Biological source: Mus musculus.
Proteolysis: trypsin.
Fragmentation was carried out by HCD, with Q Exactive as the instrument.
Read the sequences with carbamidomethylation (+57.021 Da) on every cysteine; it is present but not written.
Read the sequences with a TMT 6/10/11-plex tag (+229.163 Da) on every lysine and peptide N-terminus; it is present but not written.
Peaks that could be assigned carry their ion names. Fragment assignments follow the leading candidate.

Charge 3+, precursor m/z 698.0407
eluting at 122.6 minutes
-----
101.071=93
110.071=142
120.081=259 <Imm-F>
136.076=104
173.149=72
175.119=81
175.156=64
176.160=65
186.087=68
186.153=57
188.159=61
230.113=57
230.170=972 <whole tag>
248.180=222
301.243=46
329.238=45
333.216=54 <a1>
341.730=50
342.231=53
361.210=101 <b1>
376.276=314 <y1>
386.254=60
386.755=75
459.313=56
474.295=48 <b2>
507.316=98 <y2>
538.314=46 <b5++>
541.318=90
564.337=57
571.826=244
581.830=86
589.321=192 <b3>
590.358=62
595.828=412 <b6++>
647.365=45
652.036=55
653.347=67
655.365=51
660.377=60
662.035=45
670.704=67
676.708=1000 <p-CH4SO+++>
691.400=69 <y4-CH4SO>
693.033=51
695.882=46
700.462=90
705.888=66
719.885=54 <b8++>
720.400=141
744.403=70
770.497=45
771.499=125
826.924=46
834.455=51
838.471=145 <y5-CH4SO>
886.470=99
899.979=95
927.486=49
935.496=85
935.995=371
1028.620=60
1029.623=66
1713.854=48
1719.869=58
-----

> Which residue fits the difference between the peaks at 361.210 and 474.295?
That is a gap of 113.085, so it matches leucine or isoleucine (L/I) (residue mass 113.084).

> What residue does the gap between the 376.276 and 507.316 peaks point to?
A gap of 131.040 fits methionine (M), residue mass 131.040.

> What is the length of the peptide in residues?
Residue count: 11.

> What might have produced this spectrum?
MLDKEDFTM(+15.99)MK (confidence 0.95)

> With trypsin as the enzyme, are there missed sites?
1 left uncut: after K4.

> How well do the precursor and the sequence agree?
Taking 698.0414 as the calculated m/z, the error equals -1.0 ppm.

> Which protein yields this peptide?
Glycogen [starch] synthase, muscle (Gys1, Q9Z1E4), residues 419 to 429.

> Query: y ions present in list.
y1 and y2.